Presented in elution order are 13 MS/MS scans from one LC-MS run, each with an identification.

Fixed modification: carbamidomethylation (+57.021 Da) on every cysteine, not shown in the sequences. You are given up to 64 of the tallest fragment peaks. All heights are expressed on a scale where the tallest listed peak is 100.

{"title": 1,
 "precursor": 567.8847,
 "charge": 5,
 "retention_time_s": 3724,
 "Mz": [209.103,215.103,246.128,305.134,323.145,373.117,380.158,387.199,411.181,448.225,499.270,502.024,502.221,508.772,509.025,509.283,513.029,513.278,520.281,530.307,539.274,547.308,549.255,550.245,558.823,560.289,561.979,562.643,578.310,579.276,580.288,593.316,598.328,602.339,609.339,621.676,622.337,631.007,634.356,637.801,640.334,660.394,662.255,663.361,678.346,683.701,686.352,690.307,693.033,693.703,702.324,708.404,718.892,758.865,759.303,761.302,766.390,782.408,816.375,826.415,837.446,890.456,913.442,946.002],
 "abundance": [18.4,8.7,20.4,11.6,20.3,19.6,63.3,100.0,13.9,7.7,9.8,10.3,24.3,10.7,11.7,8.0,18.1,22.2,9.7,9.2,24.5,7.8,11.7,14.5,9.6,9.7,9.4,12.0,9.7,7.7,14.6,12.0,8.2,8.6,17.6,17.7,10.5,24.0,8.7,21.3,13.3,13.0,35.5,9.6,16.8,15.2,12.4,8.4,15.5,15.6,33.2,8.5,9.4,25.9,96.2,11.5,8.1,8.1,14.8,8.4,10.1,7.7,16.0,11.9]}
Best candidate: CLHSVGKPLKEGEKDVLWPCDPDR (0.90)
Modified residues: only the fixed ones
Calculated monoisotopic mass: 2834.3844 Da
Precursor neutral mass: 2834.387 Da
Interpreted peaks: int. DV (215.103) | a2 (246.128) | int. PCD (373.117) | y6++ (380.158) | y3 (387.199) | b3 (411.181) | y4 (502.221) | b15+++ (560.289) | y9++ (579.276) | b16+++ (593.316) | b17+++ (631.007) | y5 (662.255) | b18+++ (693.033) | y6 (759.303) | b7 (782.408) | y15-H2O++ (913.442) | b17++ (946.002)

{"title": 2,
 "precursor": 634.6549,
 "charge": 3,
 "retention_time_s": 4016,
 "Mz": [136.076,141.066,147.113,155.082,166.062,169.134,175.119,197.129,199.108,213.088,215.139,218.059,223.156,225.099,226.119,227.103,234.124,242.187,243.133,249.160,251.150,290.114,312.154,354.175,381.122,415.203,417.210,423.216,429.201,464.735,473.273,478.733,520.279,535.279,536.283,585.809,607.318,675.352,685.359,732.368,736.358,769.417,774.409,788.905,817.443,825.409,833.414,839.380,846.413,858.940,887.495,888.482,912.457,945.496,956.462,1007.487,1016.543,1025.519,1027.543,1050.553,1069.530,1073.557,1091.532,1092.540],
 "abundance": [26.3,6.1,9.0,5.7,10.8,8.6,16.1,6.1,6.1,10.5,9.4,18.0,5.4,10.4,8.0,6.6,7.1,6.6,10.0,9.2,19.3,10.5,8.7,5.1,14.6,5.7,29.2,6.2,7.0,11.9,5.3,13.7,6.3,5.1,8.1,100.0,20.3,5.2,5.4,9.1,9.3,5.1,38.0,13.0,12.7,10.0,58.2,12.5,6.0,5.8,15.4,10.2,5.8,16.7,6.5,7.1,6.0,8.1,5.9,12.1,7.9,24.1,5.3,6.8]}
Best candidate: GGADSGFKHVLPEAYTPR (0.90)
Modified residues: none
Calculated monoisotopic mass: 1900.9432 Da
Precursor neutral mass: 1900.943 Da
Interpreted peaks: imm(Y) (136.076) | y1 (175.119) | y7++ (417.210) | b9++ (429.201) | b10++ (478.733) | b11++ (535.279) | y4 (536.283) | y5 (607.318) | y6 (736.358) | y7 (833.414) | b9-H2O (839.380) | y15++ (858.940) | b10 (956.462) | y9-H2O (1027.543) | b11 (1069.530)

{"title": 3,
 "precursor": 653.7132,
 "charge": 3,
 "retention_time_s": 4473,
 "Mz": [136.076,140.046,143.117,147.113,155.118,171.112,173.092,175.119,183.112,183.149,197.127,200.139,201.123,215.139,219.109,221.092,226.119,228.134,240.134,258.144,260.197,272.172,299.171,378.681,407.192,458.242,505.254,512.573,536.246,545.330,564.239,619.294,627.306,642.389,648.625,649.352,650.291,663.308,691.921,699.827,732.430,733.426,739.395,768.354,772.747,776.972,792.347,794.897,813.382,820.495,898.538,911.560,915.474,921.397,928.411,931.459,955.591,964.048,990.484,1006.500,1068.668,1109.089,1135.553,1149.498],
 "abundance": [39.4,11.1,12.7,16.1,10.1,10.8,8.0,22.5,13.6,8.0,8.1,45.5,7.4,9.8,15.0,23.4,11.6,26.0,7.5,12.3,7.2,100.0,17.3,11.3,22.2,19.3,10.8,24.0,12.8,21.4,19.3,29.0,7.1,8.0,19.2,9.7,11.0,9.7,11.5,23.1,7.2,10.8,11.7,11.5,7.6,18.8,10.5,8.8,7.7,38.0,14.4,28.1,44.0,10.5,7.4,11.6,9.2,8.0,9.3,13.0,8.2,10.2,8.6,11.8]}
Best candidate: YGVSGLVNTLSSKPKPLAK (0.99)
Modified residues: none
Calculated monoisotopic mass: 1958.1201 Da
Precursor neutral mass: 1958.118 Da
Interpreted peaks: imm(Y) (136.076) | y1 (147.113) | y2-H2O (200.139) | y2-NH3 (201.123) | b2 (221.092) | int. SGL-H2O (240.134) | int. SGL (258.144) | b4 (407.192) | y12++ (642.389) | y13++ (691.921) | y15++ (776.972) | y16++ (820.495) | y18++ (898.538) | y9 (955.591) | y10 (1068.668)

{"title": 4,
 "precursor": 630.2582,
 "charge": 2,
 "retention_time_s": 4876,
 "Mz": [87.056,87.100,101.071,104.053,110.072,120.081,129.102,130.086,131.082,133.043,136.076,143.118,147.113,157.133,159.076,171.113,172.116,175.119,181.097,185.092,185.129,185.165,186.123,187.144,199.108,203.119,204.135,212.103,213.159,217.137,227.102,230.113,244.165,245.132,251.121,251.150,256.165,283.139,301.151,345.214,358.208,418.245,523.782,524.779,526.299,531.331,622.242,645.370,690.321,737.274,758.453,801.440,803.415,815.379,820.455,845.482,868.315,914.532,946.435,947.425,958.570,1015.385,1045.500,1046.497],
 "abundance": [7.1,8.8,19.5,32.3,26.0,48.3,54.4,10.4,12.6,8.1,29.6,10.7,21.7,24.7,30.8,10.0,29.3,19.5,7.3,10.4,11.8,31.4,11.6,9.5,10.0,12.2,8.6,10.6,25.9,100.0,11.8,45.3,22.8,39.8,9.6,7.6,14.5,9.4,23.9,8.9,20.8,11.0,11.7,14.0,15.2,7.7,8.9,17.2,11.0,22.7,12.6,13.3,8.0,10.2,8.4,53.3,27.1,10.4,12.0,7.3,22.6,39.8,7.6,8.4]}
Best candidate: MLFMDCEEGK (0.99)
Modified residues: only the fixed ones
Calculated monoisotopic mass: 1258.5032 Da
Precursor neutral mass: 1258.502 Da
Interpreted peaks: imm(M) (104.053) | imm(F) (120.081) | y1-H2O (129.102) | y1-NH3 (130.086) | imm(C(cam)) (133.043) | y1 (147.113) | y2-H2O (186.123) | y2 (204.135) | a2 (217.137) | b2 (245.132) | y5 (622.242) | y6 (737.274) | y7 (868.315) | y8 (1015.385)

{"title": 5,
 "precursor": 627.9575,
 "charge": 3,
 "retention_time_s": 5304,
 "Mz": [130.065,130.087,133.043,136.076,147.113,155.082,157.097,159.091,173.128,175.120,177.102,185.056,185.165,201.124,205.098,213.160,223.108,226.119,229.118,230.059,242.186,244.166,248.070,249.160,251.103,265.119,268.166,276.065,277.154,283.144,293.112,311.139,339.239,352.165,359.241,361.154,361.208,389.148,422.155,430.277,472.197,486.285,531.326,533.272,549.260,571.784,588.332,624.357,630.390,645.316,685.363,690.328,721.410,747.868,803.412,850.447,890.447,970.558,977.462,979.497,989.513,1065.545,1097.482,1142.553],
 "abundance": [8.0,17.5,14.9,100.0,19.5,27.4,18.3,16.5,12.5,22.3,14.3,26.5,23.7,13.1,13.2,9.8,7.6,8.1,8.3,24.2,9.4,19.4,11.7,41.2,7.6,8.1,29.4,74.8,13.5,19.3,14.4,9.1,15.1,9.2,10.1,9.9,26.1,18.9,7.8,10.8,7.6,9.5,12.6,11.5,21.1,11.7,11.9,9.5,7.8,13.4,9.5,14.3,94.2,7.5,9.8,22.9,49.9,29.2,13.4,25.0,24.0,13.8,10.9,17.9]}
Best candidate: CDIGFFYEEPGHAAIR (0.99)
Modified residues: only the fixed ones
Calculated monoisotopic mass: 1880.8516 Da
Precursor neutral mass: 1880.851 Da
Interpreted peaks: a1 (133.043) | imm(Y) (136.076) | int. PG (155.082) | y1 (175.120) | int. GF-CO (177.102) | int. DI-CO (201.124) | int. GF (205.098) | int. DI (229.118) | a2 (248.070) | int. YE-CO (265.119) | b2 (276.065) | int. FY-CO (283.144) | int. YE (293.112) | int. FY (311.139) | int. GFF (352.165) | y3 (359.241) | a3 (361.154) | y7++ (361.208) | b3 (389.148) | int. YEE (422.155) | y4 (430.277) | y10++ (571.784) | y6 (624.357) | y11++ (645.316) | y7 (721.410) | y8 (850.447) | y9 (979.497) | y10 (1142.553)

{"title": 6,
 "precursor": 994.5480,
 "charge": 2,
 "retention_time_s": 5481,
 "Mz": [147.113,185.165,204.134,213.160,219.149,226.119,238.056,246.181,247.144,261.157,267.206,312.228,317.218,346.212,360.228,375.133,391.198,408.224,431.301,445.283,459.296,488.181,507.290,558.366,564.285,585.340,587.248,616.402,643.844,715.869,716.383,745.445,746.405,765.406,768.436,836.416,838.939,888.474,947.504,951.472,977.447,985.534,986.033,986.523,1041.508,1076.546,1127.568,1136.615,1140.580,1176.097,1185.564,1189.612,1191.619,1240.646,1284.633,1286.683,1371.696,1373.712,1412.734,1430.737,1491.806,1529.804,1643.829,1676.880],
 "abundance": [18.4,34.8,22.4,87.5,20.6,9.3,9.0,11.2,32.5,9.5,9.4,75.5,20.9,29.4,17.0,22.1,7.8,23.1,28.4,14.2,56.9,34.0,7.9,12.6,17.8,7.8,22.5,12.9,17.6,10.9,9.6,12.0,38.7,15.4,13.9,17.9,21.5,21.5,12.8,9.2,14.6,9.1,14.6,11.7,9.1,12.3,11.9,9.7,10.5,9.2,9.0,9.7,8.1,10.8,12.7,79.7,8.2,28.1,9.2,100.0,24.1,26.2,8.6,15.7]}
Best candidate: IVVFVGSPIESDEKEIVK (0.99)
Modified residues: none
Calculated monoisotopic mass: 1987.0878 Da
Precursor neutral mass: 1987.081 Da
Interpreted peaks: y1 (147.113) | a2 (185.165) | b2 (213.160) | int. VF-CO (219.149) | y2 (246.181) | int. VF (247.144) | b3 (312.228) | int. VVF (346.212) | int. FVGS (391.198) | a4 (431.301) | int. VVFV (445.283) | b4 (459.296) | b5 (558.366) | y5 (616.402) | y11++ (643.844) | y13++ (715.869) | y6 (745.445) | y14++ (765.406) | y15++ (838.939) | y16++ (888.474) | y8 (947.504) | parent-NH3++ (986.033) | y9 (1076.546) | y11 (1286.683) | y12 (1373.712) | y13-H2O (1412.734) | y13 (1430.737) | y14 (1529.804) | y15 (1676.880)

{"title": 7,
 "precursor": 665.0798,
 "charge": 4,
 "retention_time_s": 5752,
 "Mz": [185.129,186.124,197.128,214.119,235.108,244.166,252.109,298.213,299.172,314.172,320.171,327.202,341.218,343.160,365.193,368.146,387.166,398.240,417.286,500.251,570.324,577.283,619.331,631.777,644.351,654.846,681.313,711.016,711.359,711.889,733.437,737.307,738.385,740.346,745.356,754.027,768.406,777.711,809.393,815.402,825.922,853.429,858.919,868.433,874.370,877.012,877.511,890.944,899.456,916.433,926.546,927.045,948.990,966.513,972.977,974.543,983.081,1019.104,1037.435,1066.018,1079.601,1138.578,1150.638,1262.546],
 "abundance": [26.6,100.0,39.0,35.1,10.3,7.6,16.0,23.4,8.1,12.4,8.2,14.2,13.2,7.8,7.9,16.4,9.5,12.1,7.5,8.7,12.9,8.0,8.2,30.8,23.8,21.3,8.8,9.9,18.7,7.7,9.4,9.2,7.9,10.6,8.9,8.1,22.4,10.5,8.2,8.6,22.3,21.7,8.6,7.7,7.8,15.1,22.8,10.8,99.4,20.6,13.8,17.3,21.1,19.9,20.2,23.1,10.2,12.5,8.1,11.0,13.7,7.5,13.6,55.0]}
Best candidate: NVLAEWLDVQKVPQYHCAETEK (0.99)
Modified residues: only the fixed ones
Calculated monoisotopic mass: 2656.2955 Da
Precursor neutral mass: 2656.290 Da
Interpreted peaks: a2 (186.124) | b2 (214.119) | int. LAE (314.172) | b3 (327.202) | int. DVQ (343.160) | int. AEW (387.166) | b4 (398.240) | int. LAEW (500.251) | y5 (577.283) | y10++ (631.777) | y11++ (681.313) | y17+++ (711.016) | y6 (737.307) | y12++ (745.356) | y18+++ (754.027) | y19+++ (777.711) | y13++ (809.393) | y20+++ (815.402) | y14++ (858.919) | y7 (874.370) | y15++ (916.433) | y16++ (972.977) | y8 (1037.435) | y17++ (1066.018) | y10 (1262.546)

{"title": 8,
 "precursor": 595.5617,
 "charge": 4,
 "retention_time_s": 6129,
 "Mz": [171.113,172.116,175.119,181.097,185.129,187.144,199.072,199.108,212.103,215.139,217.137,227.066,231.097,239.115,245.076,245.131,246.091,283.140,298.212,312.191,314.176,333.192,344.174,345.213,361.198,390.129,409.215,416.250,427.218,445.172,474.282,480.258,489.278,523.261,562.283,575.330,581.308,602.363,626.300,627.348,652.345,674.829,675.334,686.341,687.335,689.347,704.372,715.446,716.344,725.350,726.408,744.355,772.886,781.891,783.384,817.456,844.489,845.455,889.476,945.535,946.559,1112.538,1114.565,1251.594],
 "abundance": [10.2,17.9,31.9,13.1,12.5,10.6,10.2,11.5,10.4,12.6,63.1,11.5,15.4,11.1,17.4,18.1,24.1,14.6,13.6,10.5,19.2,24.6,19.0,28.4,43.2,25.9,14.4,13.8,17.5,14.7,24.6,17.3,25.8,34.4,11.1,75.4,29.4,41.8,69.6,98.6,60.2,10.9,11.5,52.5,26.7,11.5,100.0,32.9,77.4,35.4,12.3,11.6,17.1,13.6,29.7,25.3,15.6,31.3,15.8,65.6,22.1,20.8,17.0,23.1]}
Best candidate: LAIVHCAGHYEPTLIETLWR (0.99)
Modified residues: only the fixed ones
Calculated monoisotopic mass: 2378.2205 Da
Precursor neutral mass: 2378.218 Da
Interpreted peaks: y1 (175.119) | b2 (185.129) | b3 (298.212) | int. PTL (312.191) | y2-NH3 (344.174) | y2 (361.198) | y3 (474.282) | y4 (575.330) | b11++ (626.300) | b12++ (674.829) | b12++ isotope (675.334) | y5 (704.372) | b13-H2O++ (716.344) | b13++ (725.350) | b14-H2O++ (772.886) | b14++ (781.891) | y6 (817.456) | b11 (1251.594)
Probable co-eluting peptide: EDYMATFWK, 2+, precursor 595.76. Ions: b2 (245.076) | y2 (333.192) | y3 (480.258) | y4 (581.308) | y5 (652.345) | y6 (783.384)

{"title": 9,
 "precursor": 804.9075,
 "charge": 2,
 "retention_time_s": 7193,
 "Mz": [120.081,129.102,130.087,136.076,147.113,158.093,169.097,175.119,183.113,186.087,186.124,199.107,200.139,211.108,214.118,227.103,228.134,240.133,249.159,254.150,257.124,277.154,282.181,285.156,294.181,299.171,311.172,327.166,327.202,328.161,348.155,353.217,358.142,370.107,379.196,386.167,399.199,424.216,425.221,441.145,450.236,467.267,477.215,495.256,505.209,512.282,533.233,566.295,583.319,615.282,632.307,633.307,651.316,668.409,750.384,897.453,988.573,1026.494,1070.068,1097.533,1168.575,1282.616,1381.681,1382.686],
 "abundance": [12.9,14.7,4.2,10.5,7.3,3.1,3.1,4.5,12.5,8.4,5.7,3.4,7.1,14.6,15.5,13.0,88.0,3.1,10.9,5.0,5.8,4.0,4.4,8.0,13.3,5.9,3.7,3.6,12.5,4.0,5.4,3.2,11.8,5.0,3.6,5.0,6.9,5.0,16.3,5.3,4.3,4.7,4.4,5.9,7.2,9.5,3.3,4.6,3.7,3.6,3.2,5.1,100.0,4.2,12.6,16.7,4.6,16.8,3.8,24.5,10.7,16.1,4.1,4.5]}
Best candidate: LNVNAAEFVPEMFK (0.99)
Modified residues: none
Calculated monoisotopic mass: 1607.8018 Da
Precursor neutral mass: 1607.800 Da
Interpreted peaks: imm(F) (120.081) | y1-H2O (129.102) | y1-NH3 (130.087) | y1 (147.113) | int. NA-CO (158.093) | int. NA (186.087) | int. NV-CO (186.124) | int. PE-CO (199.107) | a2 (200.139) | b2-NH3 (211.108) | int. NV (214.118) | int. PE (227.103) | b2 (228.134) | int. NAA (257.124) | y2-NH3 (277.154) | int. VNA (285.156) | y2 (294.181) | b3 (327.202) | int. NVN (328.161) | int. AEF (348.155) | int. PEM (358.142) | int. NAAE (386.167) | int. NVNA (399.199) | b4-NH3 (424.216) | y3 (425.221) | b5-NH3 (495.256) | int. PEMF (505.209) | b5 (512.282) | b6-NH3 (566.295) | b6 (583.319) | y5-H2O (633.307) | y5 (651.316) | y6 (750.384) | y7 (897.453) | y8 (1026.494) | y9 (1097.533) | y10 (1168.575) | y11 (1282.616) | y12 (1381.681) | y12 isotope (1382.686)

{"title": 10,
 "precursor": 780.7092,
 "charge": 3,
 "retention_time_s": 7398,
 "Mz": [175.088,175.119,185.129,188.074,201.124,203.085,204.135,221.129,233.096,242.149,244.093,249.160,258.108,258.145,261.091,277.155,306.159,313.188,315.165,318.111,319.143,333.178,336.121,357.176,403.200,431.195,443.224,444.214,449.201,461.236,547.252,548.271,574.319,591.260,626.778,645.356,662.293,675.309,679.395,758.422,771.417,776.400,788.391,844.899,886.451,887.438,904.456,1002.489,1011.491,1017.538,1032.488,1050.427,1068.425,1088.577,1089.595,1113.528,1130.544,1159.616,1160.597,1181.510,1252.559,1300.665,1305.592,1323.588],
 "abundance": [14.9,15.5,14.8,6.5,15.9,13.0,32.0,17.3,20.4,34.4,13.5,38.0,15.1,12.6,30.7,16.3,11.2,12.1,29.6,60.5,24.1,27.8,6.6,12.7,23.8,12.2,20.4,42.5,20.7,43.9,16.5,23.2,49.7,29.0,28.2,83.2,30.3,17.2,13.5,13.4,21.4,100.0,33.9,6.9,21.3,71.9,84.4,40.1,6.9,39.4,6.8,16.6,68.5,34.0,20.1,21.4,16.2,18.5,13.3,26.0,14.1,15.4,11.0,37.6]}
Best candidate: LYGDVGSCSELAALQMAIQEGK (0.99)
Modified residues: only the fixed ones
Calculated monoisotopic mass: 2339.1137 Da
Precursor neutral mass: 2339.106 Da
Interpreted peaks: int. MA-CO (175.088) | int. LA (185.129) | int. MA (203.085) | y2 (204.135) | int. LQ (242.149) | a2 (249.160) | int. QE (258.108) | b2 (277.155) | int. ALQ (313.188) | y3-H2O (315.165) | y3 (333.178) | int. YGD (336.121) | b4-H2O (431.195) | y4-H2O (443.224) | y4-NH3 (444.214) | b4 (449.201) | y4 (461.236) | b5 (548.271) | y5 (574.319) | y6 (645.356) | y7 (776.400) | y8-H2O (886.451) | y8-NH3 (887.438) | y8 (904.456) | y9 (1017.538) | y20++ (1032.488) | b10-H2O (1050.427) | b10 (1068.425) | y10 (1088.577) | y11 (1159.616) | b11 (1181.510) | b12 (1252.559) | b13-H2O (1305.592) | b13 (1323.588)

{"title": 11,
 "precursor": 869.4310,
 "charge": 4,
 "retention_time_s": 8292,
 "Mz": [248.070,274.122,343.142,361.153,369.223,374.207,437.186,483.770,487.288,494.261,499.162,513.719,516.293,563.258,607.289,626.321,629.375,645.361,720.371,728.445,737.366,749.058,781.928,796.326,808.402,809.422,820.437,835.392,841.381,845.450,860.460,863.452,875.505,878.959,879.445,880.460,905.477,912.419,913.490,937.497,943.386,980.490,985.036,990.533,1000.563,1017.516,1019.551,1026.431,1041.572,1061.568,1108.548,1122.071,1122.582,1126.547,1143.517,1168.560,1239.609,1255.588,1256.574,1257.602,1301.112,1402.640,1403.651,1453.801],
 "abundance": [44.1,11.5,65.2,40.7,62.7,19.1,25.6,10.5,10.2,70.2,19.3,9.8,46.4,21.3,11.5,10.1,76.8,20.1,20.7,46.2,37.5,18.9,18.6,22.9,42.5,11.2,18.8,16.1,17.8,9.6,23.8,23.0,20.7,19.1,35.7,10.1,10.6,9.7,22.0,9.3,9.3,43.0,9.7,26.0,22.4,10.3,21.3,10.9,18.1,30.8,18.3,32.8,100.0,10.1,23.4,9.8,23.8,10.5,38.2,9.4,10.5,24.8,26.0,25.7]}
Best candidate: DHMDPSIFTVLTCQSNKPGTAIADFVIFPPR (0.90)
Modified residues: only the fixed ones
Calculated monoisotopic mass: 3473.7112 Da
Precursor neutral mass: 3473.695 Da
Interpreted peaks: y3 (369.223) | b4 (499.162) | b9-H2O++ (513.719) | y4 (516.293) | b10-H2O++ (563.258) | y5 (629.375) | int. PSIFTV (645.361) | y6 (728.445) | b7 (796.326) | y7 (875.505) | b8 (943.386) | y8 (990.533) | b9-H2O (1026.431) | y9 (1061.568) | b10 (1143.517) | b11 (1256.574)

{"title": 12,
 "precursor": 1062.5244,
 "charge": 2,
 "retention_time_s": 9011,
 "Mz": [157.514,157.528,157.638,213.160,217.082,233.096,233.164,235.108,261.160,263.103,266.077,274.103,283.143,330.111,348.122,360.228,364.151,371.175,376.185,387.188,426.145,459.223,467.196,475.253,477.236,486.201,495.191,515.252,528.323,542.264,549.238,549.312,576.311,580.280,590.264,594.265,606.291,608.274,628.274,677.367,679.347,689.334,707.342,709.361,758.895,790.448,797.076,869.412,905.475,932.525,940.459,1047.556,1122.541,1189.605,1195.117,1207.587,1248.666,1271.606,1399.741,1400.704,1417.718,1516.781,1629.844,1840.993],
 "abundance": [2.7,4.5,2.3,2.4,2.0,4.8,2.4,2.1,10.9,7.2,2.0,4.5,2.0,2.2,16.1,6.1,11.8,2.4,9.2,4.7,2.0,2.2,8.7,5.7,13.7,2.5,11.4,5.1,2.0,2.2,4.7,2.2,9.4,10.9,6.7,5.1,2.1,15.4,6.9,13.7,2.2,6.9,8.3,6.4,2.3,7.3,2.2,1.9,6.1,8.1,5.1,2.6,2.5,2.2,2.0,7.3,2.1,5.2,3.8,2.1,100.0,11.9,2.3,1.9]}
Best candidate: MTDFLVPLCDAAIGAASLMK (0.90)
Modified residues: only the fixed ones
Calculated monoisotopic mass: 2123.0465 Da
Precursor neutral mass: 2123.034 Da
Interpreted peaks: int. LV (213.160) | int. TD (217.082) | b2 (233.096) | int. FL-CO (233.164) | int. DF-CO (235.108) | int. FL (261.160) | int. DF (263.103) | b3-H2O (330.111) | b3 (348.122) | int. FLV (360.228) | int. TDF (364.151) | int. PLC (371.175) | int. DFL (376.185) | a4 (467.196) | int. DFLV (475.253) | int. TDFL (477.236) | int. PLCD (486.201) | b4 (495.191) | y5 (549.312) | a5 (580.280) | b5-H2O (590.264) | b5 (608.274) | int. PLCDAA (628.274) | y7 (677.367) | a6 (679.347) | b6-H2O (689.334) | b6 (707.342) | y14++ (709.361) | y15++ (758.895) | y8 (790.448) | y10 (932.525) | y11 (1047.556) | y12 (1207.587) | y14-NH3 (1400.704) | y14 (1417.718) | y15 (1516.781)

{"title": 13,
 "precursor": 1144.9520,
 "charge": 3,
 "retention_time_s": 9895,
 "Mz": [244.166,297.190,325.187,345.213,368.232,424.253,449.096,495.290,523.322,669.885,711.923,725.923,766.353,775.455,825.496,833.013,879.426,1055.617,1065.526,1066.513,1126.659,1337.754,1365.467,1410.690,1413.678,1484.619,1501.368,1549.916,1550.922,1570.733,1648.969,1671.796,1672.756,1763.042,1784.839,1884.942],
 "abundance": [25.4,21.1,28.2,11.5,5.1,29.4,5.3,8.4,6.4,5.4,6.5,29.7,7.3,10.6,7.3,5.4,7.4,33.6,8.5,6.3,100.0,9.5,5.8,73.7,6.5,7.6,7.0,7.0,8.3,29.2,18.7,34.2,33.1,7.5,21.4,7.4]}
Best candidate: FLDRLPTLVAPGGIVVLTCPFTWLEEYTPK (0.90)
Modified residues: only the fixed ones
Calculated monoisotopic mass: 3431.8203 Da
Precursor neutral mass: 3431.834 Da
Interpreted peaks: y2 (244.166) | int. VAPG (325.187) | y3 (345.213) | int. PGGIV (424.253) | int. PGGIVV (523.322) | b14++ (725.923) | y6 (766.353) | b15++ (775.455) | b9 (1055.617) | y8 (1065.526) | b10 (1126.659) | b13 (1337.754) | y11 (1410.690) | b15 (1549.916) | b15 isotope (1550.922) | y12 (1570.733) | b16 (1648.969) | y13 (1671.796) | y14 (1784.839)

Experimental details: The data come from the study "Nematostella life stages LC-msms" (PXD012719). Species of origin: Nematostella vectensis. Digestion of the proteins employed trypsin. These are HCD spectra acquired on Q Exactive.